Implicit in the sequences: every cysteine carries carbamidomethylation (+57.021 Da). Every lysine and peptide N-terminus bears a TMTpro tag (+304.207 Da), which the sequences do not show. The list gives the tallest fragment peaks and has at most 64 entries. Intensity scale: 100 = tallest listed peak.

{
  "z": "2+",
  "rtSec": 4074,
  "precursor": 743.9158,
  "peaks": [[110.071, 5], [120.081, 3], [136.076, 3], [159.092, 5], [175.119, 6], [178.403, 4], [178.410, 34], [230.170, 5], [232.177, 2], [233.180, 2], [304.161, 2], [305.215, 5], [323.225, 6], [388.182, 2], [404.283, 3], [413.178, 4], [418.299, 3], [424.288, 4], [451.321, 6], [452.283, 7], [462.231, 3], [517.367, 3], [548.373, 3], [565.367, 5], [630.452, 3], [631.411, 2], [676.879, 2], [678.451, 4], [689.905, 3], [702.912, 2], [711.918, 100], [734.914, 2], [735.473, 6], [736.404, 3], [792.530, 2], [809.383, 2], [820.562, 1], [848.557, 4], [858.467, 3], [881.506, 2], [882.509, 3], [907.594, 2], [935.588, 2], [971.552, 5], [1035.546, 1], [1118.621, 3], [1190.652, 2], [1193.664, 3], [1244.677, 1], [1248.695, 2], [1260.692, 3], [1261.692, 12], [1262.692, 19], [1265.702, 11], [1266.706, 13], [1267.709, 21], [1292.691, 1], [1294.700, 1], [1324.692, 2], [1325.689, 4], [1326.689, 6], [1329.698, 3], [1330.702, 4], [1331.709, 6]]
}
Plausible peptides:
1. FLLGISM[+15.9949]TER (confidence 0.90)
Matched intensity: 43%
Bonds covered: 8 of 9
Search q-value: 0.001
Protein match: 12S rRNA N(4)-cytidine methyltransferase METTL15 (METTL15, A6NJ78)
Location: 332-341
Organism: Homo sapiens
Order taken from the database: M7-T8
Fragment matches: y1 175.119, y2 304.161, y7 809.383, y9 1035.546, b1 452.283, b2 565.367, b3 678.451, b4 735.473, b5 848.557, b6 935.588, y3-NH3 388.182, y8-CH4SO 858.467, y9-CH4SO 971.552, b9-H2O 1294.700, a1 424.288, a5 820.562, a6 907.594, prec-CH4SO++ 711.918, prec-H2O++ 734.914, imm(F) 120.081, whole tag 305.215

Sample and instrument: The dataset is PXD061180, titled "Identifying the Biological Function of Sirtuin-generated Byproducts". Organism: Homo sapiens. Recorded for this sample: strain: HCT116; material: cell lysate; extract: soluble fraction after 48-58 °C heat gradient; multiplexed treatments: water control, O-acetyl-ADP-ribose, ADP-ribose, nicotinamide, NAD, AMP (1 mM each). enzyme=trypsin. Recorded with HCD fragmentation (instrument: Orbitrap Fusion Lumos).